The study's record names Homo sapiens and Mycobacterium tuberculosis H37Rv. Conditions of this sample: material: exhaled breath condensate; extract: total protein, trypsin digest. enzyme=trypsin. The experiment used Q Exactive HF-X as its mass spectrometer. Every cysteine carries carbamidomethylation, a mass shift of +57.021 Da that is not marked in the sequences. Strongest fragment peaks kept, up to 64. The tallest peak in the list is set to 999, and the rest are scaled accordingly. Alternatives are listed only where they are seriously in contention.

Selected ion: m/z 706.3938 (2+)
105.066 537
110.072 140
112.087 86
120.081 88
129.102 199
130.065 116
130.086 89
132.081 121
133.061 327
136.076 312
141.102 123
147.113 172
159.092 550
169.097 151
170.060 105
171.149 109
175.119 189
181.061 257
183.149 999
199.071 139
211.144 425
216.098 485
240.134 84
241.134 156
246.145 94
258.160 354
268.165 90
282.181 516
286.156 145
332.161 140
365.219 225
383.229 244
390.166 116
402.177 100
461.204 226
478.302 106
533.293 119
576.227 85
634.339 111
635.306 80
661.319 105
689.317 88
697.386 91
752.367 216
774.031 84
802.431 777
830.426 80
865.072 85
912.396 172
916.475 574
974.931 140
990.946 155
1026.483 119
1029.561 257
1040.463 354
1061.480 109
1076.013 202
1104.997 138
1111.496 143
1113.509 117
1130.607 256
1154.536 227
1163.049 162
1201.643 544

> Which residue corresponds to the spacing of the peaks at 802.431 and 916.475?
With a residue mass of 114.043, asparagine (N) matches the gap of 114.044.

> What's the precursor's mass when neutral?
1410.773 Da, i.e. (m/z − 1.00728) × 2.

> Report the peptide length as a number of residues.
14 residues long.

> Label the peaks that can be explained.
{"147.113": "y1", "533.293": "y5", "634.339": "y6", "802.431": "y8", "916.475": "y9", "1029.561": "y10", "1130.607": "y11", "1201.643": "y12", "211.144": "b2", "282.181": "b3", "383.229": "b4", "129.102": "y1-H2O", "130.086": "y1-NH3", "365.219": "b4-H2O", "478.302": "b5-H2O", "183.149": "a2", "697.386": "prec-H2O²⁺"}

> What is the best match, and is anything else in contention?
PIATINPATGETVK, 0.99
Likely co-fragmented peptide: VSLAGACGVGGYGSR (2+, m/z 705.85): y1 175.119, y8 752.367, y9 912.396, y11 1040.463, y12 1111.496